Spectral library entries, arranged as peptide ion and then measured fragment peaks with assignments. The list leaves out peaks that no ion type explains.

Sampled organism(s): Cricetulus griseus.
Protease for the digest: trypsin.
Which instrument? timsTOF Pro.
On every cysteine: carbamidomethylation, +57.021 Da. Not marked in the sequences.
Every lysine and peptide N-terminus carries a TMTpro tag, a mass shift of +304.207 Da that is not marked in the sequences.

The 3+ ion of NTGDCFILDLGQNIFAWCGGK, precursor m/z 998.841
120.082; 90.5 = imm. F / 159.093; 32.6 = imm. W / 413.214; 8.8 = int(LGQN) / 418.154; 5.6 = int(AWC) / 451.314; 10.2 = y(1) /
508.339; 7.5 = y(2) / 565.361; 39.6 = y(3) / 692.349; 15.3 = b(4) / 725.389; 71.5 = y(4) / 852.386; 21.8 = b(5) /
911.470; 77.6 = y(5) / 982.510; 42.2 = y(6) / 1112.532; 53.0 = b(7) / 1129.579; 28.4 = y(7) / 1225.626; 48.2 = b(8) /
1322.638; 6.5 = b(9)-H2O / 1340.648; 26.0 = b(9) / 1453.738; 18.6 = b(10) / 1493.734; 4.8 = b(11)-NH3 / 1637.833; 4.7 = y(12)-NH3 /
1654.899; 3.1 = y(12) / 1734.847; 14.5 = b(13)-H2O / 1752.846; 50.4 = b(13) / 1865.941; 100.0 = b(14) / 1994.975; 9.3 = b(15)-H2O /
2067.019; 6.8 = b(16)-NH3
Confidence in the match: secure, 99%